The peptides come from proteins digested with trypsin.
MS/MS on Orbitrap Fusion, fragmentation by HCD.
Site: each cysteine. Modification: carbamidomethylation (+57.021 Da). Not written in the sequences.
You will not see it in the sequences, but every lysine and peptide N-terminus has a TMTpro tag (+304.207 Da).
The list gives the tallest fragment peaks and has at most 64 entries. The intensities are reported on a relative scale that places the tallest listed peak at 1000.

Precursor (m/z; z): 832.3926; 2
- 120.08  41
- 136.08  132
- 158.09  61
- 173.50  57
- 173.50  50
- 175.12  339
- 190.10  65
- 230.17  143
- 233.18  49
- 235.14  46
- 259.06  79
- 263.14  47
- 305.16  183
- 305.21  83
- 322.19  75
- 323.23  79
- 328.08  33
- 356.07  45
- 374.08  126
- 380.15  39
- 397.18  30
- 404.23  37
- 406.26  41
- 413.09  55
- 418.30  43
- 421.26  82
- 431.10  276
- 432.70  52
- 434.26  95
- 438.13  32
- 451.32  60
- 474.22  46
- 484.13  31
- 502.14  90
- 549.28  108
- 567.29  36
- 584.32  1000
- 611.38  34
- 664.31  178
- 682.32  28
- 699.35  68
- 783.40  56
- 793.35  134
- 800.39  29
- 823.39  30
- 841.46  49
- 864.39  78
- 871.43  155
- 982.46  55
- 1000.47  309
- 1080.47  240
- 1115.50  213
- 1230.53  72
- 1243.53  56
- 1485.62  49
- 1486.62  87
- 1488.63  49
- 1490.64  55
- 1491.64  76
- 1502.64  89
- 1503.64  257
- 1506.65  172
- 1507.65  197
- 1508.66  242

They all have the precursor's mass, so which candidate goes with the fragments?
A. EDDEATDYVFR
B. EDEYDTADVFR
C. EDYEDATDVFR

Which one? A, EDDEATDYVFR. Matches among the b and y ions: 17 for A, 9 for B and 9 for C.

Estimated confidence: very high
Assignments:
y1 175.12
y2 322.19
y3 421.26
y4 584.32
y5 699.35
y6 800.39
y7 871.43
y8 1000.47
y9 1115.50
y10 1230.53
b1 434.26
b2 549.28
b3 664.31
b4 793.35
b5 864.39
b7 1080.47
b8 1243.53
y1-NH3 158.09
y2-NH3 305.16
y3-NH3 404.23
y4-NH3 567.29
y5-NH3 682.32
y8-H2O 982.46
a1 406.26
parent-H2O++ 823.39
int. YV-CO 235.14
int. YV 263.14
int. TDY 380.15
immonium F 120.08
immonium Y 136.08
tag ion 305.21